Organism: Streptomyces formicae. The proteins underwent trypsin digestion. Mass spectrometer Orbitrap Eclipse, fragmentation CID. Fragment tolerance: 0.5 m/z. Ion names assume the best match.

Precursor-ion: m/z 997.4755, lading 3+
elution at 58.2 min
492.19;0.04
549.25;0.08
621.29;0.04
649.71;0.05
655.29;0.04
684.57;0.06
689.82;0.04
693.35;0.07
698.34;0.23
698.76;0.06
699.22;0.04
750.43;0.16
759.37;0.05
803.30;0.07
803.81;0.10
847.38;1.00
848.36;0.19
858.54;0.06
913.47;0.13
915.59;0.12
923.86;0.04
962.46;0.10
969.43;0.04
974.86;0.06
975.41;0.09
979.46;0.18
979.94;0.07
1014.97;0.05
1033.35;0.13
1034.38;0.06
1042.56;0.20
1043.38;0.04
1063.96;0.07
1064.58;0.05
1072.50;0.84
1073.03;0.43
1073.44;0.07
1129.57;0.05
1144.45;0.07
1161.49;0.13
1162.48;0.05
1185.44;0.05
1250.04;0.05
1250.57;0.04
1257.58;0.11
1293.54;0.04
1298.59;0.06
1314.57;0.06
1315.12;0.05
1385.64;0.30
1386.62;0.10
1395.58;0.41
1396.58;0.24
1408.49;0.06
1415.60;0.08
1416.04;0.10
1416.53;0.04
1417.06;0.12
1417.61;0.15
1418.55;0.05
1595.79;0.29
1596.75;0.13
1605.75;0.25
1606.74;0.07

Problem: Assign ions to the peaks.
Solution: 492.19 y4, 621.29 y5, 847.38 y7, 962.46 y8, 1033.35 y9, 1161.49 y10, 1298.59 y11, 649.71 y11^2, 1395.58 y12, 698.34 y12^2, 1605.75 y14, 803.81 y14^2, 975.41 y17^2, 750.43 b4, 913.47 b5, 1042.56 b6, 1129.57 b7, 1257.58 b8, 1385.64 b9, 1595.79 b11, 915.59 b13^2, 979.46 b14^2, 1014.97 b15^2, 1072.50 b16^2, 1250.04 b19^2, 1314.57 b20^2, 1144.45 y10-17, 858.54 y15-18^2, 848.36 y7 13C, 1034.38 y9 13C, 1043.38 b6 13C, 1162.48 y10 13C, 1386.62 b9 13C, 1396.58 y12 13C, 1596.75 b11 13C, 1606.74 y14 13C

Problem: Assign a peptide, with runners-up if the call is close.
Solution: [+304.2071]-TWSAYESQQPLPHQADPEEETSR (confident)

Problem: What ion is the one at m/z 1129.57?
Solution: Identity of m/z 1129.57: b7 - the first 7 residues (TWSAYES), charge 1+.